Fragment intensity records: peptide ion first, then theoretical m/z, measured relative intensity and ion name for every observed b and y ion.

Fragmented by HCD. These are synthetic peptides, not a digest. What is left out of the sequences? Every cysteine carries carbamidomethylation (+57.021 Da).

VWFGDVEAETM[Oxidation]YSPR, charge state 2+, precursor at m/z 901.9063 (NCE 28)
175.119[3] <y1>
272.172[22] <y2>
286.155[100] <b2>
359.204[19] <y3>
433.223[9] <b3>
490.245[6] <b4>
522.267[11] <y4>
599.774[1] <y10²⁺>
605.272[13] <b5>
669.302[8] <y5>
704.340[9] <b6>
759.332[11] <y13²⁺>
770.350[22] <y6>
833.383[5] <b7>
852.372[6] <y14²⁺>
899.393[23] <y7>
904.420[3] <b8>
970.430[40] <y8>
1033.463[2] <b9>
1099.472[47] <y9>
1198.541[17] <y10>
1313.568[9] <y11>
1370.589[30] <y12>
1517.658[25] <y13>

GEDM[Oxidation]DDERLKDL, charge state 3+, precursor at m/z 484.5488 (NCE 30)
132.102[23] <y1>
187.071[58] <b2>
247.129[22] <y2>
302.098[10] <b3>
322.708[3] <y5²⁺>
375.224[9] <y3>
387.229[66] <y6²⁺>
444.743[13] <y7²⁺>
449.134[2] <b4>
488.308[3] <y4>
502.256[28] <y8²⁺>
575.774[28] <y9²⁺>
633.288[100] <y10²⁺>
644.409[5] <y5>
660.772[1] <b11²⁺>
679.188[2] <b6>
773.452[8] <y6>
888.479[7] <y7>
1003.505[15] <y8>

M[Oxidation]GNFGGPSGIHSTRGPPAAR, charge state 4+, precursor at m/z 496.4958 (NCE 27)
175.119[2] <y1>
205.064[26] <b2>
319.107[16] <b3>
350.525[12] <y10³⁺>
407.227[8] <y12³⁺>
413.238[3] <y8²⁺>
436.237[3] <y13³⁺>
456.754[19] <y9²⁺>
466.175[8] <b4>
468.588[59] <y14³⁺>
487.595[48] <y15³⁺>
506.603[100] <y16³⁺>
525.284[36] <y10²⁺>
555.625[54] <y17³⁺>
581.826[4] <y11²⁺>
593.640[8] <y18³⁺>
610.336[23] <y12²⁺>
612.647[10] <y19³⁺>
653.852[19] <y13²⁺>
702.379[17] <y14²⁺>
730.889[13] <y15²⁺>
759.400[28] <y16²⁺>
832.934[3] <y17²⁺>

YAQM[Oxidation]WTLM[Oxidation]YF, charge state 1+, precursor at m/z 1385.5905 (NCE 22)
476.185[5] <y3>
510.202[7] <b4>
589.269[4] <y4>
690.317[4] <y5>
696.281[38] <b5>
797.329[36] <b6>
876.396[26] <y6>
910.413[62] <b7>
1023.431[18] <y7>
1057.448[100] <b8>
1151.490[22] <y8>
1220.511[96] <b9>

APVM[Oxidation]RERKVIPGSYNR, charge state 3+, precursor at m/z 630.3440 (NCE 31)
169.097[6] <b2>
175.119[36] <y1>
347.169[27] <y6²⁺>
403.711[3] <y7²⁺>
428.727[23] <b7²⁺>
542.308[5] <b9²⁺>
595.344[57] <y10²⁺>
596.279[11] <y5>
598.850[23] <b10²⁺>
659.865[12] <y11²⁺>
693.331[100] <y6>
700.345[8] <b6>
719.403[5] <b13²⁺>
737.916[5] <y12²⁺>
800.935[11] <b14²⁺>
806.416[13] <y7>
857.956[19] <b15²⁺>
905.484[13] <y8>
1033.579[17] <y9>

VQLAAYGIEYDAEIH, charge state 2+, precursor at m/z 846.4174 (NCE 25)
156.077[12] <y1>
228.134[100] <b2>
269.161[9] <y2>
341.218[51] <b3>
398.203[7] <y3>
412.255[31] <b4>
469.241[9] <y4>
483.293[29] <b5>
584.267[10] <y5>
605.275[3] <y10²⁺>
640.793[3] <y11²⁺>
646.356[23] <b6>
676.312[1] <y12²⁺>
703.377[9] <b7>
732.854[12] <y13²⁺>
747.331[17] <y6>
796.883[5] <y14²⁺>
816.461[9] <b8>
876.373[35] <y7>
945.504[5] <b9>
989.457[15] <y8>
1046.479[79] <y9>
1108.567[1] <b10>
1209.542[58] <y10>
1223.594[1] <b11>
1280.579[39] <y11>
1294.631[1] <b12>
1351.616[34] <y12>
1423.674[1] <b13>
1464.701[28] <y13>

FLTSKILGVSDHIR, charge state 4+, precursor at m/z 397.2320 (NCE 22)
175.119[1] <y1>
213.135[3] <y3²⁺>
261.160[9] <b2>
270.648[1] <y4²⁺>
288.203[2] <y2>
289.171[1] <b5²⁺>
299.503[1] <y8³⁺>
314.164[7] <y5²⁺>
337.198[1] <y9³⁺>
345.713[1] <b6²⁺>
362.207[1] <b3>
363.698[2] <y6²⁺>
379.896[3] <y10³⁺>
392.209[13] <y7²⁺>
408.907[6] <y11³⁺>
425.262[3] <y3>
442.589[100] <y12³⁺>
448.751[12] <y8²⁺>
480.284[27] <y13³⁺>
505.293[5] <y9²⁺>
540.289[3] <y4>
569.341[4] <y10²⁺>
577.334[1] <b5>
612.857[5] <y11²⁺>
627.321[10] <y5>
663.380[2] <y12²⁺>
690.419[2] <b6>
726.389[1] <y6>
783.411[4] <y7>
896.495[1] <y8>
1009.579[1] <y9>

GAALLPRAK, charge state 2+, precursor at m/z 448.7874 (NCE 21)
129.066[6] <b2>
147.113[1] <y1>
200.103[26] <b3>
292.698[1] <y5²⁺>
313.187[36] <b4>
349.240[13] <y6²⁺>
374.251[1] <y3>
384.758[41] <y7²⁺>
420.277[5] <y8²⁺>
426.271[23] <b5>
471.304[100] <y4>
584.388[54] <y5>
697.472[22] <y6>
750.462[1] <b8>
768.509[12] <y7>

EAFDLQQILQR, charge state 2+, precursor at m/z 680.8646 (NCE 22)
175.119[43] <y1>
201.087[28] <b2>
303.178[67] <y2>
348.155[13] <b3>
393.235[4] <y6²⁺>
416.262[100] <y3>
449.777[7] <y7²⁺>
463.182[19] <b4>
507.291[5] <y8²⁺>
529.346[49] <y4>
576.266[28] <b5>
580.825[62] <y9²⁺>
616.343[5] <y10²⁺>
657.404[87] <y5>
704.325[19] <b6>
785.463[92] <y6>
832.384[13] <b7>
898.547[29] <y7>
945.468[24] <b8>
1013.574[41] <y8>
1058.552[14] <b9>
1160.642[14] <y9>
1186.610[9] <b10>
1231.679[1] <y10>